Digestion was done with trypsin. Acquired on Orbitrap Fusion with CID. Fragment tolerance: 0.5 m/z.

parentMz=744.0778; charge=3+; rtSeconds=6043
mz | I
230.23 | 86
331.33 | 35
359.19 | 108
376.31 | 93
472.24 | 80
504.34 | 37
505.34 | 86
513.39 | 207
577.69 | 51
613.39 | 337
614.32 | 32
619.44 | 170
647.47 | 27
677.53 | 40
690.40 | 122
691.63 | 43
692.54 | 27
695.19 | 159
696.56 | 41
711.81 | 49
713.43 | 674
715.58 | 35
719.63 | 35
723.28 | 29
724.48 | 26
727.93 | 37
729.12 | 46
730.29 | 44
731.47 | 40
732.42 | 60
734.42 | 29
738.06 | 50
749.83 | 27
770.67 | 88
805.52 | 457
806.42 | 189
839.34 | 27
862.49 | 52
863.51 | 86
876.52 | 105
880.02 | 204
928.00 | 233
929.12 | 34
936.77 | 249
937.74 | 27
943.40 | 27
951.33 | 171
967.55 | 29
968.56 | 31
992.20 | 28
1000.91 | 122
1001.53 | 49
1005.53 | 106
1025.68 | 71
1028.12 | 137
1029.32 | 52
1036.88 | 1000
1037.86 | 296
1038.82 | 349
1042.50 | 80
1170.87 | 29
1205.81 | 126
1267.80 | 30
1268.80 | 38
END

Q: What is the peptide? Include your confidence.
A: (+229.16)-ELFADAEAEYK(+229.16)EK(+229.16)
Chance of being right: 99%
Competing matches: none found

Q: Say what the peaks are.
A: 376.31: y1; 505.34: y2; 862.49: y3; 1025.68: y4; 513.39: y4 2+; 613.39: y6 2+; 713.43: y8 2+; 880.02: y11 2+; 936.77: y12 2+; 359.19: b1; 472.24: b2; 619.44: b3; 690.40: b4; 805.52: b5; 876.52: b6; 1005.53: b7; 863.51: b11 2+; 331.33: a1

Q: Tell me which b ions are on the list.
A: b1, b2, b3, b4, b5, b6, b7 and b11.

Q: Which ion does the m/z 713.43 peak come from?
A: m/z 713.43 is y8 2+: the last 8 residues (AEAEYKEK), charge 2+.

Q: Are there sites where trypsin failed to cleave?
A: Missed cleavage count: 1; located after K11.